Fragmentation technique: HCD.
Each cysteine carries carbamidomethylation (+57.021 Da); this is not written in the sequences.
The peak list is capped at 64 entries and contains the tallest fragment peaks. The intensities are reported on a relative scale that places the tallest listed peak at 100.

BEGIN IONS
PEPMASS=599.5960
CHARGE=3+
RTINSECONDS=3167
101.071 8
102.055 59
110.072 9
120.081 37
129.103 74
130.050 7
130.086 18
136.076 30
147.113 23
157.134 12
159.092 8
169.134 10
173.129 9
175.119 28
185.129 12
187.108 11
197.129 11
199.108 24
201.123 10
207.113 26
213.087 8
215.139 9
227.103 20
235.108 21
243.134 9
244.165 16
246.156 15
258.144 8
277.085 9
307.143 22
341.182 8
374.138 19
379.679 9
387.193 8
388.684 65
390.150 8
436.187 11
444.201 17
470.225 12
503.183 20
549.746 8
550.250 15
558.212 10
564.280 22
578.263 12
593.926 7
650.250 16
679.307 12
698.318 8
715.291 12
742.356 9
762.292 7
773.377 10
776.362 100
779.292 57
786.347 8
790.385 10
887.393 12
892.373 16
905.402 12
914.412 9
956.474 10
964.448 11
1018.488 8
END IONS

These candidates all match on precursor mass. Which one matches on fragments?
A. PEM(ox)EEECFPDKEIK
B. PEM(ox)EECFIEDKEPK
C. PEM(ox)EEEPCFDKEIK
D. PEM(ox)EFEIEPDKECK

Answer: D
b and y ions that find a matching peak: 4 for A, 6 for B, 5 for C and 15 for D.

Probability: 0.99
Annotation: 102.055 -> E immonium, 120.081 -> F immonium, 129.103 -> y1-H2O, 130.086 -> y1-NH3, 147.113 -> y1, 199.108 -> a2, 213.087 -> internal PD, 215.139 -> internal EI-CO, 227.103 -> b2, 243.134 -> internal EI, 258.144 -> internal KE, 277.085 -> internal EM(ox), 307.143 -> y2, 341.182 -> internal PDK, 374.138 -> b3, 379.679 -> y6-H2O^2+, 388.684 -> y6^2+, 436.187 -> y3, 444.201 -> y7-H2O^2+, 470.225 -> internal EPDK, 503.183 -> b4, 564.280 -> y4, 578.263 -> precursor-CH4SO^3+, 593.926 -> precursor-NH3^3+, 650.250 -> b5, 679.307 -> y5, 715.291 -> b6-CH4SO, 776.362 -> y6, 779.292 -> b6, 887.393 -> y7-H2O, 892.373 -> b7, 905.402 -> y7, 1018.488 -> y8